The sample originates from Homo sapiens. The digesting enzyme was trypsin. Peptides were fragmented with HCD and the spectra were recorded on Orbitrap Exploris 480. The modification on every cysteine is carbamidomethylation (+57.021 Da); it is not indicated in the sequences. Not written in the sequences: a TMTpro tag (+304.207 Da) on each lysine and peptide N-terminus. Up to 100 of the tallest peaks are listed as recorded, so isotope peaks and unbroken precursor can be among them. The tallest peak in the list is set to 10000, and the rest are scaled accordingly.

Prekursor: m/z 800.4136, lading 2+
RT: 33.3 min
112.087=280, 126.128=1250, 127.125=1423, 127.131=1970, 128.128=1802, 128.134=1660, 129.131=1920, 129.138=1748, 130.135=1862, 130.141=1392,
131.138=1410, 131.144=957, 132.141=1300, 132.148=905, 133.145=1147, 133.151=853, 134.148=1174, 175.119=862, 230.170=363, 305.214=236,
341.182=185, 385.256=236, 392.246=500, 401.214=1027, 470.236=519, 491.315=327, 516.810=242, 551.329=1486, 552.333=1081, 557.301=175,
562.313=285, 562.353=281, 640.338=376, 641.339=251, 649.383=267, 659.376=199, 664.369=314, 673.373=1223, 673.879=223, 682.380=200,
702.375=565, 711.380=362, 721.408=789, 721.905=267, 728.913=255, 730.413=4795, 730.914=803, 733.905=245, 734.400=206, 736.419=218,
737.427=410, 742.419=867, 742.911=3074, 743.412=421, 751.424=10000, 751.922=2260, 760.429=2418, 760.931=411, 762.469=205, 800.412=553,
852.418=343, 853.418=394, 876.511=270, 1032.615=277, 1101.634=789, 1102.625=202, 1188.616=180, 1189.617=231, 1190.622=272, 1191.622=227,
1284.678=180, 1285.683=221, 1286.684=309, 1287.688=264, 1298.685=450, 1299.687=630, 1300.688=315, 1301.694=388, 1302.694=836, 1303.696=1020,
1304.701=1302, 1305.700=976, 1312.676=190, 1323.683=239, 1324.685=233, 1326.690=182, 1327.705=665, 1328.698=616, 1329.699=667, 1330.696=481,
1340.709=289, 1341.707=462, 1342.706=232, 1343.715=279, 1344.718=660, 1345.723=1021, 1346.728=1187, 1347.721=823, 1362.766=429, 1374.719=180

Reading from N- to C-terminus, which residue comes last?
Arginine, R.

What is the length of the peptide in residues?
11 residues long.

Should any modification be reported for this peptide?
Modified: yes (phosphorylation on S8).

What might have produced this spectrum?
1) SVASLNRS(+79.97)PER (high)

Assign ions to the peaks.
751.424 [precursor-98^2]; 751.922 [precursor-98^2+i]; 127.131 [reporter]; 129.131 [reporter]; 130.135 [reporter]; 128.128 [reporter]; 129.138 [reporter]; 128.134 [reporter]; 127.125 [reporter]; 131.138 [reporter]; 130.141 [reporter]; 132.141 [reporter]; 126.128 [reporter]; 134.148 [reporter]; 133.145 [reporter]; 401.214 [y3]; 131.144 [reporter]; 132.148 [reporter]; 175.119 [y1]; 133.151 [reporter]; 1101.634 [b8-98]; 800.412 [precursor^2]; 470.236 [y4-98]; 392.246 [b1]; 491.315 [b2]; 664.369 [b10-98^2]; 562.353 [b3]; 112.087 [Imm-R-17]; 1032.615 [b7]; 876.511 [b6]; 649.383 [b4]; 516.810 [b7^2]; 305.214 [tag ion]; 762.469 [b5]